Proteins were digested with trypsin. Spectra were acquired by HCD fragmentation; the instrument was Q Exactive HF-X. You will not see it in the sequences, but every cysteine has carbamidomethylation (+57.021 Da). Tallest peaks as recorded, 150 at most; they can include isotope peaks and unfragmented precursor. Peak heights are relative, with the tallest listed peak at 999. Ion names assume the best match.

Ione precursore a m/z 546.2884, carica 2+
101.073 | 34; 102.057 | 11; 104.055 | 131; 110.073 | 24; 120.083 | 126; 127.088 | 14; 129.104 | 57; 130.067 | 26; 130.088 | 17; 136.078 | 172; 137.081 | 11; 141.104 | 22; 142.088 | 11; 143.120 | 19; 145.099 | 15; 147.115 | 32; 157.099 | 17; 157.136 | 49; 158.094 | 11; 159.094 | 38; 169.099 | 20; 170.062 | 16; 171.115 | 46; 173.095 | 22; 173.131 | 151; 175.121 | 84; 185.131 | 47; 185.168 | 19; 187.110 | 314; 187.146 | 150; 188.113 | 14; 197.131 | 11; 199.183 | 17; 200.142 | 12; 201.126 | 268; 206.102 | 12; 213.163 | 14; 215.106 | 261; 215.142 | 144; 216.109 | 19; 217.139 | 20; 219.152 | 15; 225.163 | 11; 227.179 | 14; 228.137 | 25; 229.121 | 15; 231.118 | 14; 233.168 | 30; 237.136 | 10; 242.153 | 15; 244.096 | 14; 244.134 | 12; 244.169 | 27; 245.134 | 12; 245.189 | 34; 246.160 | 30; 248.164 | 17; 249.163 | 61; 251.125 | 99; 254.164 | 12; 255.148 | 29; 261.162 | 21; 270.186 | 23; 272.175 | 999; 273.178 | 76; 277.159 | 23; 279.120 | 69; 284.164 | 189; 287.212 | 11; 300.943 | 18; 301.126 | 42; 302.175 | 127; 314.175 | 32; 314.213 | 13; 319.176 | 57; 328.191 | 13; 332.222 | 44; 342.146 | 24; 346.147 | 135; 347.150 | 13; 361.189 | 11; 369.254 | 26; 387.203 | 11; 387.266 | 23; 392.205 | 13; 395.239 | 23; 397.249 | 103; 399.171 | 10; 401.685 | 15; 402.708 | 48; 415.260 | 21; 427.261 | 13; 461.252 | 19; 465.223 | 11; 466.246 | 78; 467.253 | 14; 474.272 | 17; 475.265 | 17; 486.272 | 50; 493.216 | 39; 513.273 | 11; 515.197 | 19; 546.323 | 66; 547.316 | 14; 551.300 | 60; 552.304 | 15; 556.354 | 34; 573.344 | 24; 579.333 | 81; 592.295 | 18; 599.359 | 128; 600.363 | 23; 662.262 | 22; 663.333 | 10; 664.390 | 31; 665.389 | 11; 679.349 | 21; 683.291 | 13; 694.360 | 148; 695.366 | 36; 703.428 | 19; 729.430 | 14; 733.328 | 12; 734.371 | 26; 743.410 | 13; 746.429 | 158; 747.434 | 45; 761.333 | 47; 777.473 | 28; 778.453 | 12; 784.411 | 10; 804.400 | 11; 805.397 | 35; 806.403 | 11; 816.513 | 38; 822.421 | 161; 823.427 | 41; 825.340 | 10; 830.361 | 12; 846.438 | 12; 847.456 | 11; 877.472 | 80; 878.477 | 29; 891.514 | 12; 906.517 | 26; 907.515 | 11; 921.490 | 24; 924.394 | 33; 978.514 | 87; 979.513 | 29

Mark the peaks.
175.121 [y(1) +R], 272.175 [y(2) +P], 387.203 [y(3) +D], 486.272 [y(4) +V], 599.359 [y(5) +I], 746.429 [y(6) +F], 877.472 [y(7) +M], 215.106 [b(2) +DV], 346.147 [b(3) +M], 493.216 [b(4) +F], 158.094 [y(1)-NH3], 254.164 [y(2)-H2O], 255.148 [y(2)-NH3], 187.110 [a(2)], 465.223 [a(4)], 328.191 [internal IVD], 392.205 [internal MFI], 104.055 [imm M], 120.083 [imm F], 188.113 [a(2) M+1], 216.109 [b(2) M+1], 273.178 [y(2) M+1], 347.150 [b(3) M+1], 600.363 [y(5) M+1], 747.434 [y(6) M+1], 878.477 [y(7) M+1]

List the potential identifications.
DVMFIVDPR
Estimated probability: 99%
Runners-up: none found